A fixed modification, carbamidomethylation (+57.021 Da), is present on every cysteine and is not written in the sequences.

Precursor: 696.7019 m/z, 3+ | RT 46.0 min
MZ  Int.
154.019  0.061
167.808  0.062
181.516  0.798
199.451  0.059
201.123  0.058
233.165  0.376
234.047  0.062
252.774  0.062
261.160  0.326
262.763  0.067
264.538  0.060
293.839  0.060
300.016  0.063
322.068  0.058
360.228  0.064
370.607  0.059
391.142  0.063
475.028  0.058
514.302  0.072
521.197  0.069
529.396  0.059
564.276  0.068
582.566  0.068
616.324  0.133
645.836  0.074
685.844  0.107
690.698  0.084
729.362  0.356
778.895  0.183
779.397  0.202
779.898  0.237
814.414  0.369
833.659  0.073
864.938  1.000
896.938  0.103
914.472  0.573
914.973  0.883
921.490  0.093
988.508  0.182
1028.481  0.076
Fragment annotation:
| m/z | ion |
|---|---|
| 616.324 | y5 |
| 1028.481 | y9 |
| 685.844 | y12++ |
| 729.362 | y13++ |
| 778.895 | y14++ |
| 814.414 | y15++ |
| 864.938 | y16++ |
| 914.472 | y17++ |
| 261.160 | b2 |
| 360.228 | b3 |
| 514.302 | b5-H2O |
| 233.165 | a2 |
| 690.698 | precursor-H2O+++ |
| 201.123 | int VT |
| 779.397 | y14++ iso1 |
| 779.898 | y14++ iso2 |
| 914.973 | y17++ iso1 |
Matches:
- LFVTAVSSVRPAEDCPALR - 90%
Modifications: only the fixed ones
Theoretical neutral mass: 2087.0834 Da
Mass error: +0.2 ppm
Explained intensity: 68%
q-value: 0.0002
Source protein: Uncharacterized protein (CHLRE_11g467564v5, A8JF20)
Location: 170-188
Stretches of unproven order: L1-F2, S8-R10, P11-D14, C15-R19

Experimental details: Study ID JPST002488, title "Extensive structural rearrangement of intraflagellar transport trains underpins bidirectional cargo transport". organism=Chlamydomonas reinhardtii. The sample: strain: CC-4422 (dhc1b-3, mt+); genotype: dhc1b-3 temperature-sensitive dynein-2 heavy chain mutant; material: cilia; treatment: 34 °C for 10 hours, in situ DSSO cross-linking; medium: Tris-acetate-phosphate (TAP); extract: DSSO cross-linked peptides, size exclusion chromatography fraction; fraction: SEC C4. Digestion was done with trypsin. Acquired on Orbitrap Eclipse.